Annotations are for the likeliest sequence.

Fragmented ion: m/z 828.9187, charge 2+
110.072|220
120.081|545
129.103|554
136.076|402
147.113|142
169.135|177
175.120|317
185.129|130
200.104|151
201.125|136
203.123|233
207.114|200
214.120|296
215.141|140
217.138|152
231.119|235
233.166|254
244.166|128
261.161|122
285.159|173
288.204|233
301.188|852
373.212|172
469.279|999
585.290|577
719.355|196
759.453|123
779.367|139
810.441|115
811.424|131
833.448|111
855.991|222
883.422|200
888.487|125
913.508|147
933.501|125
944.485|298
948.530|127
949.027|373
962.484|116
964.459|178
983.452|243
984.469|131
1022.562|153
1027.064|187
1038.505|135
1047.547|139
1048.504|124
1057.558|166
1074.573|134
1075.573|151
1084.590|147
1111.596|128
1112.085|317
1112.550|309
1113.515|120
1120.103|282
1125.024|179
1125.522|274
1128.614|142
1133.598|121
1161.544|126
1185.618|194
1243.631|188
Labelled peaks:
ion	m/z
y1	147.113
y3	301.188
y5	469.279
y9	944.485
y10	1057.558
y11	1128.614
y12	1243.631
b2	214.120
b3	285.159
y1-H2O	129.103
y11-NH3	1111.596
F immonium	120.081
Suggested sequence: VNAEDAINDFVPAPGK (confidence 0.99)
Modifications: none
Monoisotopic mass: 1655.8155 Da
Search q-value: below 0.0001
Species: Methanococcus maripaludis
Residues whose order the peaks leave open: V1-N2, N8-V11, P12-A13, P14-G15

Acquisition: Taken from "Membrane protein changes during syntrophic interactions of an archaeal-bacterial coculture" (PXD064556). The study's record names Nitratidesulfovibrio vulgaris str. Hildenborough and Methanococcus maripaludis S2. Recorded for this sample: material: whole cells; medium: CCMA medium, anaerobic, 37 °C; time: stationary phase. Enzyme used for proteolysis: trypsin. Recorded with HCD fragmentation (instrument: Orbitrap Exploris 480).